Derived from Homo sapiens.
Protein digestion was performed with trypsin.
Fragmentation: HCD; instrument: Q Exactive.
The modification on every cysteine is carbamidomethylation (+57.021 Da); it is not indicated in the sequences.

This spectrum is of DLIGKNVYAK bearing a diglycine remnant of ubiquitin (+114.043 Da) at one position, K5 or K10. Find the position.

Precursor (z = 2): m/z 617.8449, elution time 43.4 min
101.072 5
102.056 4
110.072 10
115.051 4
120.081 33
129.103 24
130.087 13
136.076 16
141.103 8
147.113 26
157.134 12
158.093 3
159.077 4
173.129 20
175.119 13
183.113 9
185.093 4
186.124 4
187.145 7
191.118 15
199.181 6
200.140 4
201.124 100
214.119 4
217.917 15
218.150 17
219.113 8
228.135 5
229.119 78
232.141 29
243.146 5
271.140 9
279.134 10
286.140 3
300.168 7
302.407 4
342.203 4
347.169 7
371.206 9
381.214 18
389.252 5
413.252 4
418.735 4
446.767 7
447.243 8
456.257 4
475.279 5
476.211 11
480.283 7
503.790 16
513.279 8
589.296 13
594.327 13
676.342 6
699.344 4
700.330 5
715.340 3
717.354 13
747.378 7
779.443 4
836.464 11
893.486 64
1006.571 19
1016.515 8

Assigned site K5: DLIGK(+114.04)NVYAK. Looking at y1 at 147.113, y2 at 218.150 and y4 at 480.283, the match is with K5, not with K10.

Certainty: 99%
Fragment annotation:
y1-H2O 129.103
y1-NH3 130.087
imm Y 136.076
y1 147.113
internal NV-CO 186.124
y2-H2O 200.140
a2 201.124
internal NV 214.119
y2 218.150
b2 229.119
internal GK(+114.04) 300.168
b3 342.203
y3 381.214
internal IGK(+114.04) 413.252
y6²⁺ 418.735
y7²⁺ 447.243
internal K(+114.04)NV 456.257
y4 480.283
y8²⁺ 503.790
internal GK(+114.04)NV 513.279
y5 594.327
y6 836.464
y7 893.486
y8 1006.571